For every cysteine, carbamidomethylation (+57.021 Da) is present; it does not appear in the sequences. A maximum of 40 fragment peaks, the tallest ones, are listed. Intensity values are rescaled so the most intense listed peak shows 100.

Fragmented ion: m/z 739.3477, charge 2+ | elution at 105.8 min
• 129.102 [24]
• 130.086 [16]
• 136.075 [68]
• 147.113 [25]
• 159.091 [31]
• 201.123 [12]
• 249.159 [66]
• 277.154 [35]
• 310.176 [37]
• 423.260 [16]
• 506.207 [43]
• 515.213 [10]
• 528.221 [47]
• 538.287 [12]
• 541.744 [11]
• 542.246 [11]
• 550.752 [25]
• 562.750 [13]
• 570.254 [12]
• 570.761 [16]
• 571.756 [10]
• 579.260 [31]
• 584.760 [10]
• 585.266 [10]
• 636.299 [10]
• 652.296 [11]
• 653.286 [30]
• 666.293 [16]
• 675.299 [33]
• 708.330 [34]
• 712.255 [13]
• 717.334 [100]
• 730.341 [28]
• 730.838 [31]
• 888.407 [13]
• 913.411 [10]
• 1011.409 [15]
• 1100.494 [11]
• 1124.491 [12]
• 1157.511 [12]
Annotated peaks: 147.113 -> y1 +K; 310.176 -> y2 +Y; 423.260 -> y3 +L; 538.287 -> y4 +D; 1100.494 -> y9; 550.752 -> y9++; 277.154 -> b2 +YI; 129.102 -> y1-H2O; 130.086 -> y1-NH3; 541.744 -> y9-H2O++; 249.159 -> a2; 730.341 -> parent-H2O++; 730.838 -> parent-NH3++; 136.075 -> Imm-Y; 542.246 -> y9-H2O++ isotope
Peptide call: YITPDQLADLYK plus a calcium ion in place of two protons (+37.947 Da), site not determined
Assignment confidence: 0.90
Runners-up: n/a
Protein match: Alpha-enolase (Eno1, P17182)
Protein positions: 270-281
Measured neutral mass: 1476.681 Da

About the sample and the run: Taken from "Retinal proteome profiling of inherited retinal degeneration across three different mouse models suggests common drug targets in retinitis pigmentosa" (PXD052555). The sample comes from Mus musculus. Recorded for this sample: material: retina; genotype: wild type; health: healthy; time: postnatal day 38; setting: dark rearing to postnatal day 28, then cyclic light rearing for 9 days; sex: female. Proteolysis: trypsin. Instrument used: Q Exactive. Fragmentation used: HCD.